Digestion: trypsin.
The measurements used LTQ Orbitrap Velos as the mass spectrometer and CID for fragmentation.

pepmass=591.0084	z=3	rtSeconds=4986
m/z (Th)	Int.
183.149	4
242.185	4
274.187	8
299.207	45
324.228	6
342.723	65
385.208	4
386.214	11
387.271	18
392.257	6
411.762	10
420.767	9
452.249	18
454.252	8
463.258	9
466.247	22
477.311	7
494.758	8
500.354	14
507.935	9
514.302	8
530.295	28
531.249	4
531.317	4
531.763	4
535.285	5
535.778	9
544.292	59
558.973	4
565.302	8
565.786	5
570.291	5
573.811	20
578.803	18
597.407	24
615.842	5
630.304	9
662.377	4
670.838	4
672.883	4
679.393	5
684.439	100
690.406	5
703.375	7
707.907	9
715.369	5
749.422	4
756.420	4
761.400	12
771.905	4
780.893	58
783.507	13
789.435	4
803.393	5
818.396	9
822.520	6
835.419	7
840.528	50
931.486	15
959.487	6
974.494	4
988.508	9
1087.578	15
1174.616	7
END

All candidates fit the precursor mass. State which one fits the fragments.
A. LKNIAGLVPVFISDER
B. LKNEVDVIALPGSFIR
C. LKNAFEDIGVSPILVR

Option C. Match counts for b and y ions: 1 for A, 1 for B and 24 for C.

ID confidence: 0.99
Peak labels: 274.187 = y2, 387.271 = y3, 500.354 = y4, 597.407 = y5, 299.207 = y5²⁺, 684.439 = y6, 342.723 = y6²⁺, 783.507 = y7, 392.257 = y7²⁺, 840.528 = y8, 420.767 = y8²⁺, 477.311 = y9²⁺, 672.883 = y12²⁺, 242.185 = b2, 703.375 = b6, 818.396 = b7, 931.486 = b8, 466.247 = b8²⁺, 988.508 = b9, 494.758 = b9²⁺, 1087.578 = b10, 544.292 = b10²⁺, 1174.616 = b11, 749.422 = b14²⁺, 822.520 = y8-H2O, 411.762 = y8-H2O²⁺, 756.420 = y14-H2O²⁺, 535.285 = b10-H2O²⁺, 535.778 = b10-NH3²⁺, 578.803 = b11-H2O²⁺, 324.228 = internal PIL, 385.208 = internal DIGV